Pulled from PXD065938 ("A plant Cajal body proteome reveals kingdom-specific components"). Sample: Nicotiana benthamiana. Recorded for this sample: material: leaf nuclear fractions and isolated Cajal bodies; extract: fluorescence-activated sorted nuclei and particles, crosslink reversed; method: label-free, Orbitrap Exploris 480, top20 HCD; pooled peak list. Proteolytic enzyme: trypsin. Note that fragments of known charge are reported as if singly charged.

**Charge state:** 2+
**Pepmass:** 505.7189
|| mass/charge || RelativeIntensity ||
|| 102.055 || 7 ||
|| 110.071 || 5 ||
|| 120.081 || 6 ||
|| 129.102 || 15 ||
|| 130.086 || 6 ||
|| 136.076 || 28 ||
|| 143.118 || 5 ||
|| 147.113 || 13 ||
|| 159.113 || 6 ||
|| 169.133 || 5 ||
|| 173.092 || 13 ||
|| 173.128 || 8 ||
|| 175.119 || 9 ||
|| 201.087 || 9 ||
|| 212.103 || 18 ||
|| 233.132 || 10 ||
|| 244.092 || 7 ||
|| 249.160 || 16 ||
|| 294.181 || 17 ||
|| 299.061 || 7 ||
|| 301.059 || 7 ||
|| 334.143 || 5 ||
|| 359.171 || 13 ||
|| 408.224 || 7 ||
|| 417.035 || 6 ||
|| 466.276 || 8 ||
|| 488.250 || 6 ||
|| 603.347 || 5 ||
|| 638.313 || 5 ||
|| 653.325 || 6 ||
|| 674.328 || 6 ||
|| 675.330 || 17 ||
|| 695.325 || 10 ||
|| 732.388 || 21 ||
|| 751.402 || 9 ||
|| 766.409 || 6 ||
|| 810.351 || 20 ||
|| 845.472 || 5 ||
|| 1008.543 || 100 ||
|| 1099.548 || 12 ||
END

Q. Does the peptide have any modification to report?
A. None.

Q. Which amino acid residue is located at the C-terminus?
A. Arginine [R].

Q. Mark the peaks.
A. 175.119 y1 +R, 695.325 y5, 810.351 y6 +D, 201.087 b2 +AE, 173.092 a2, 102.055 immonium E, 136.076 immonium Y

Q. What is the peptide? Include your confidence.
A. AEDGYNWR 0.99

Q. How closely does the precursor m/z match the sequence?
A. By calculation the m/z is 505.7200, which means an error of -2.1 ppm.

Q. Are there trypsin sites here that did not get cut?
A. It has none.